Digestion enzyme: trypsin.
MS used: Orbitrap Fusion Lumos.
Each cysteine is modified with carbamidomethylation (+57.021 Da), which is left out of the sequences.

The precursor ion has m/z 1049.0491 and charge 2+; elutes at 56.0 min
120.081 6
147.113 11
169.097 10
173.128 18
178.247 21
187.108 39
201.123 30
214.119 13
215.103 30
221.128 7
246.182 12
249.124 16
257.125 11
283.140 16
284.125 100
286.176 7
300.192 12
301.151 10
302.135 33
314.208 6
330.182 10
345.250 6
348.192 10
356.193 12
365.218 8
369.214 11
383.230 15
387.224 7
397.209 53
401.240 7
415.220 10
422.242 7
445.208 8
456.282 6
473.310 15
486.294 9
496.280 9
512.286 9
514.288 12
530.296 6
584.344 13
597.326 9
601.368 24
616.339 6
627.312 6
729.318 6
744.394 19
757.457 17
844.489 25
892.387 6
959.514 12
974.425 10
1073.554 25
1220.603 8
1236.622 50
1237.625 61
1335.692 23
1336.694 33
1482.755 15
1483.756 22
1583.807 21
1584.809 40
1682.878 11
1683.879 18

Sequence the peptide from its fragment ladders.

The neutral mass of the precursor (m/z 1049.0491, 2+) is 2096.084 Da.

y fragments, read from the C-terminus, starting with one water and one proton (19.018):
y1 147.113: +128.095 = K
y2 246.182: +99.069 = V
y3 345.250: +99.068 = V
y4 473.310: +128.060 = Q
y5 601.368: +128.058 = Q
y ion 757.457: +156.089 = a gap, perhaps R, or G + V
y ion 844.489: +87.032 = S
y ion 959.514: +115.025 = D
y ion 1073.554: +114.040 = N
y ion 1236.622: +163.068 = Y
y ion 1335.692: +99.070 = V
y ion 1482.755: +147.063 = F
y ion 1583.807: +101.052 = T
y ion 1682.878: +99.071 = V
From the end of the y ladder to the whole peptide (MH+): 414.21 = a stretch that the mass alone does not identify

b ladder from the N-terminus, baseline proton = 1.007:
b2 215.103: +214.096 = a gap, perhaps D + V
b3 302.135: +87.032 = S
b4 415.220: +113.085 = L/I
b5 514.288: +99.068 = V

The steps fix [214.096 Da]SLVTFVYNDS[156.089 Da]QQVVK, where a mass stands for residues that they leave open. I and L are not distinguished.

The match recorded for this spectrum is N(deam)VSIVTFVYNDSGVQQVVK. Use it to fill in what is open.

N(deam)V accounts for the 214.096 gap (calc. 214.095).
GV accounts for the 156.089 gap (calc. 156.090).
Peptide mass: 2096.079 Da (calculated).

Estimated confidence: confident, 98%
Fragment ions: 120.081 = F immonium, 147.113 = y1, 173.128 = internal SI-CO, 187.108 = a2, 201.123 = internal SI, 215.103 = b2, 221.128 = internal TF-CO, 246.182 = y2, 249.124 = internal TF, 257.125 = internal QQ, 284.125 = b3-H2O, 300.192 = internal VSI, 302.135 = b3, 314.208 = internal IVT, 330.182 = internal VTF-H2O, 345.250 = y3, 348.192 = internal VTF, 356.193 = internal VQQ, 387.224 = a4, 397.209 = b4-H2O, 401.240 = internal SIVT, 415.220 = b4, 456.282 = y4-NH3, 473.310 = y4, 486.294 = a5, 496.280 = b5-H2O, 514.288 = b5, 584.344 = y5-NH3, 597.326 = b6-H2O, 601.368 = y5, 744.394 = b7-H2O, 757.457 = y7, 844.489 = y8, 959.514 = y9, 1073.554 = y10, 1236.622 = y11, 1237.625 = y11 M+1, 1335.692 = y12, 1336.694 = y12 M+1, 1482.755 = y13, 1483.756 = y13 M+1, 1583.807 = y14, 1682.878 = y15, 1683.879 = y15 M+1